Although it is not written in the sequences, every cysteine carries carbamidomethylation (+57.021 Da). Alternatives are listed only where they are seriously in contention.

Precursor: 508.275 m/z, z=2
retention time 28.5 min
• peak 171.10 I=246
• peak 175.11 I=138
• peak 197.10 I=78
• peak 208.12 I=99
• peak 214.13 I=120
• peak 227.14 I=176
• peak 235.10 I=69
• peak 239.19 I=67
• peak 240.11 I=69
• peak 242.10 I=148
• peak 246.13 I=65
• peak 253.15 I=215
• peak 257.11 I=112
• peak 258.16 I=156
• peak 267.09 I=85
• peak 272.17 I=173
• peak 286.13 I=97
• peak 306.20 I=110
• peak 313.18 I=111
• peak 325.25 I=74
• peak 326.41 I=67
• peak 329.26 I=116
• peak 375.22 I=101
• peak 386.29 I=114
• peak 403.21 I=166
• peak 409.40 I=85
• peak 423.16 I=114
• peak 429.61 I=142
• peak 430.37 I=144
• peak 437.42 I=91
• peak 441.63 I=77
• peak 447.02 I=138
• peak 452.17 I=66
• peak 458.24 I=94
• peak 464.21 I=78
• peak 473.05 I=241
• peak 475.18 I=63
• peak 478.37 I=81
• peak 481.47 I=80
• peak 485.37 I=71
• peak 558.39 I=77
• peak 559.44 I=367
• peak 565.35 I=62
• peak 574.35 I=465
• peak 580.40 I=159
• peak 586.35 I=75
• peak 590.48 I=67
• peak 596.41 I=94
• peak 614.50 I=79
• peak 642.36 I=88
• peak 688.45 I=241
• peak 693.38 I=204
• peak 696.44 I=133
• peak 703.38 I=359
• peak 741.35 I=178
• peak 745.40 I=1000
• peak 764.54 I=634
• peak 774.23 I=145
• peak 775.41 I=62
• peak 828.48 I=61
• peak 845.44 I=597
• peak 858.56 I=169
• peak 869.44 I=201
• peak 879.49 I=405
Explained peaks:
574.35  y5
703.38  y6
845.44  y8
171.10  b2
242.10  b3
313.18  b4
642.36  b7
741.35  b8
869.44  b9
257.11  y2-H2O
258.16  y2-NH3
828.48  y8-NH3
214.13  a3
First choice: VAAAEAEVQK - high
Formula: C43H74N12O16 | Share of listed intensity explained: 27% | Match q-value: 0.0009

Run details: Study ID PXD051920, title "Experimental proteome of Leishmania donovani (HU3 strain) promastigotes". organism=Leishmania donovani. Deep proteome profiling of Leishmania donovani HU3 promastigotes used for proteogenomic re-annotation of the genome, including new protein-coding genes, N-terminal extensions and post-translational modifications. A single cultured sample was digested by different procedures (S-Trap or in-gel, trypsin or chymotrypsin) and analysed by LC-MS/MS; there are no experimental groups. Recorded for this sample: strain: HU3; material: promastigote cells; time: mid-logarithmic growth phase; medium: RPMI with 10% fetal bovine serum and hemin. Protein digestion was performed with trypsin. Spectra were acquired on LTQ Orbitrap Velos. Expect fragment mass errors of up to 0.5 m/z.